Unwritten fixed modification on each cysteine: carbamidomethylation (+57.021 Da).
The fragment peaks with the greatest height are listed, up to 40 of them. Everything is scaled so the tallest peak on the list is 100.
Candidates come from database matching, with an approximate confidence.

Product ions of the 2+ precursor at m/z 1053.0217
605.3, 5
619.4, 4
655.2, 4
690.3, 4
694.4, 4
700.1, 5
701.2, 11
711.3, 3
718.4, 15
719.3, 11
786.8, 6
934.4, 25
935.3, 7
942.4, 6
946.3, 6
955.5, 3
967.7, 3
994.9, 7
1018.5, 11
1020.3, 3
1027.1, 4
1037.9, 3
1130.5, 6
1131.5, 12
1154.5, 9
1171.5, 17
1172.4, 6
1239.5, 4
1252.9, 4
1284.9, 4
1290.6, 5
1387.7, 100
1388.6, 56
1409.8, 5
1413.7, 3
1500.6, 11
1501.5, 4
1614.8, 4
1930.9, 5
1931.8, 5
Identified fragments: 934.4: y7 | 1130.5: y9 | 1290.6: y10 | 1387.7: y11 | 694.4: y11^2 | 1500.6: y12 | 1614.8: y13 | 605.3: b5 | 718.4: b6 | 1171.5: b10 | 1930.9: b16 | 701.2: b6-17 | 1154.5: b10-17 | 1413.7: b12-18 | 690.3: a6 | 935.3: y7 isotope | 1172.4: b10 isotope | 1388.6: y11 isotope | 1501.5: y12 isotope | 1931.8: b16 isotope
Top candidate: VDYLNLPCPVPYEEIQR
P(correct): 99%
Modified residues: only the fixed ones
Monoisotopic mass: 2104.0299 Da
Precursor mass error: -0.5 ppm
Matched intensity: 74%
Order not shown by the fragments: V1-L4, P9-V10, P11-Q16

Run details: The proteins were cleaved with trypsin. Fragmentation: CID. Expect fragment mass errors of up to 0.5 m/z.